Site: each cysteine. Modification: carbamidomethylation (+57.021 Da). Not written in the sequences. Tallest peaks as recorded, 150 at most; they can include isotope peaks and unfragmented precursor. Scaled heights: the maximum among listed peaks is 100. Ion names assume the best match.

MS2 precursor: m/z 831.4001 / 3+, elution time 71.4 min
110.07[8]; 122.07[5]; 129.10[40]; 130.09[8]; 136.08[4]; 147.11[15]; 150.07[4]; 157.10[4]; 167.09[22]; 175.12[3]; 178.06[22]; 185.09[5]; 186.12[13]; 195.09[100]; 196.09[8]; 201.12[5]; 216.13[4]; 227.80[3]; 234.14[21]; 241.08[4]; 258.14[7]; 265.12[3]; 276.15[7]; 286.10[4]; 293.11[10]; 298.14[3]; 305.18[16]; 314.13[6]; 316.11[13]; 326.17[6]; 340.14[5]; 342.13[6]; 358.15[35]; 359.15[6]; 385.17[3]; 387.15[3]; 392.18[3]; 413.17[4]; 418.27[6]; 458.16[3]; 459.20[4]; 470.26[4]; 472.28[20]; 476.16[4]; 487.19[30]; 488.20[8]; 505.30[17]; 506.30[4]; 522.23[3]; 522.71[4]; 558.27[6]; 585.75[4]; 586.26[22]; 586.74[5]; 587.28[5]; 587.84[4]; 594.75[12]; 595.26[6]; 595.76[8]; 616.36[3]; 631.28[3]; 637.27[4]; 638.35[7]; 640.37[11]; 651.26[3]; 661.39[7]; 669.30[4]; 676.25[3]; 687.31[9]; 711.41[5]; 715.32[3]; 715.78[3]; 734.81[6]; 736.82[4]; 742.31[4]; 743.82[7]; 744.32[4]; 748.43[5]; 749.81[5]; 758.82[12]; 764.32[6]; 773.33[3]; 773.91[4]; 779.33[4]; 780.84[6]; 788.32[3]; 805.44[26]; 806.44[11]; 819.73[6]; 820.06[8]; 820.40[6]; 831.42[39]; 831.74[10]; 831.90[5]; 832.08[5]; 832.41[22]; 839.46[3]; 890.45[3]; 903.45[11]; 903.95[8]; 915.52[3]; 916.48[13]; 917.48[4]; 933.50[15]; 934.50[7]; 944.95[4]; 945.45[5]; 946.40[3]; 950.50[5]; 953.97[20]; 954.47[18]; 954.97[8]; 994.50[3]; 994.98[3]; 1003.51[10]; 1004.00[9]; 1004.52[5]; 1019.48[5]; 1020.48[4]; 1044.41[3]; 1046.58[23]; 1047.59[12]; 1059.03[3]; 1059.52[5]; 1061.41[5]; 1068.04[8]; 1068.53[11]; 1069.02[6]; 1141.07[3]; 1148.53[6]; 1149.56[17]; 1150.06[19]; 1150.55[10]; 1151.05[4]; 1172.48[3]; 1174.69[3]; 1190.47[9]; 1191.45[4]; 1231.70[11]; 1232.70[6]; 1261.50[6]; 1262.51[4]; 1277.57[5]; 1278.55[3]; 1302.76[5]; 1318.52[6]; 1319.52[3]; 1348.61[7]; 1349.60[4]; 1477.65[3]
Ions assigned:
147.11	y1 +K
234.14	y2 +S
305.18	y3 +A
418.27	y4 +L
505.30	y5 +S
661.39	y7 +GV
805.44	y9 +GS
933.50	y10 +Q
1046.58	y11 +L
1174.69	y12 +K
587.84	y12²⁺
1231.70	y13 +G
773.91	y16²⁺ +DEA
903.45	y19²⁺ +GSD
953.97	y20²⁺ +T
1003.51	y21²⁺ +V
1068.04	y22²⁺ +E
1149.56	y23²⁺ +Y
195.09	b2 +GH
358.15	b3 +Y
487.19	b4 +E
586.26	b5 +V
687.31	b6 +T
946.40	b9 +GSD
1061.41	b10 +D
1261.50	b12 +EA
1318.52	b13 +G
129.10	y1-H2O
130.09	y1-NH3
216.13	y2-H2O
201.12	y4-NH3²⁺
916.48	y10-NH3
994.50	y21-H2O²⁺
994.98	y21-NH3²⁺
1059.03	y22-H2O²⁺
1059.52	y22-NH3²⁺
340.14	b3-H2O
669.30	b6-H2O
167.09	a2
459.20	a4
558.27	a5
157.10	int. GV
186.12	int. GK
258.14	int. VTG
265.12	int. YE-CO
293.11	int. YE
316.11	int. DEA
392.18	int. YEV
110.07	immonium H
136.08	immonium Y
196.09	b2+i
359.15	b3+i
488.20	b4+i
506.30	y5+i
806.44	y9+i
903.95	y19²⁺+i
917.48	y10-NH3+i
934.50	y10+i
954.47	y20²⁺+i
954.97	y20²⁺+2i
1047.59	y11+i
1150.06	y23²⁺+i
1150.55	y23²⁺+2i
1151.05	y23²⁺+3i
1232.70	y13+i
1262.51	b12+i
1319.52	b13+i
Potential peptides:
* GHYEVTGSDDEAGKLQGSGVSLASK [0.99]
Calculated mass: 2491.1827 Da | Explained intensity: 61% | Backbone bonds with an ion: 18 of 24 | Protein: AHNAK nucleoprotein (Ahnak, E9Q616) | Protein's organism: Mus musculus | Precursor neutral mass: 2491.178 Da

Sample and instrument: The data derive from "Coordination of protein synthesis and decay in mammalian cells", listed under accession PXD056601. The sample is from Mus musculus. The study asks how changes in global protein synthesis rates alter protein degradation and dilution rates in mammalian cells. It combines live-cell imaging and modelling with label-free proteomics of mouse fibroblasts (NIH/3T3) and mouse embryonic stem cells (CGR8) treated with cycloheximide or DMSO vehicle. For digestion, trypsin was used. Acquired on Orbitrap Exploris 480 with HCD.